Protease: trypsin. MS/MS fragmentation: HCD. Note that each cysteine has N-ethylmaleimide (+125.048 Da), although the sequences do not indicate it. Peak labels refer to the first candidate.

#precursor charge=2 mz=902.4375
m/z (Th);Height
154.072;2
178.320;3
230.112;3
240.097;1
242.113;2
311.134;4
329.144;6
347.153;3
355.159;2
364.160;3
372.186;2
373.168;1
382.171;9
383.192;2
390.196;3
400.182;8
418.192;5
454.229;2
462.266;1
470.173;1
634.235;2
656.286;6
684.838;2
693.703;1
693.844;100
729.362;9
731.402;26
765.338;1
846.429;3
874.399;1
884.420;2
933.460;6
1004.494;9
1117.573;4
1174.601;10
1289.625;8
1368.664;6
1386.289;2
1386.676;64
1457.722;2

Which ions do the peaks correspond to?
462.266	y4
731.402	y7 +PAT
846.429	y8 +D
933.460	y9 +S
1004.494	y10 +A
1117.573	y11 +L
1174.601	y12 +G
1289.625	y13 +N[Deamidated]
1386.676	y14 +P
693.844	y14²⁺
1457.722	y15 +A
729.362	y15²⁺
347.153	b4
418.192	b5 +A
1368.664	y14-H2O
684.838	y14-H2O²⁺
329.144	b4-H2O
400.182	b5-H2O
390.196	a5
383.192	internal PN[Deamidated]GL
454.229	internal PN[Deamidated]GLA

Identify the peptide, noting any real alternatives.
ASSTAPN[Deamidated]GLASDPATSLSR (very strong, 99%)

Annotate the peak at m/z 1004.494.
The peak at m/z 1004.494 is assigned to y10, which represents the last 10 residues (ASDPATSLSR), charge 1+.

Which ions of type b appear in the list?
b4 and b5.

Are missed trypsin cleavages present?
Missed cleavages: none.

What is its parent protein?
non-specific serine/threonine protein kinase (FGENESH: predicted gene_9.472, A0A0K3CLD7, Rhodotorula toruloides), residues 461 to 479; the same sequence is also encoded elsewhere (other genes: 1).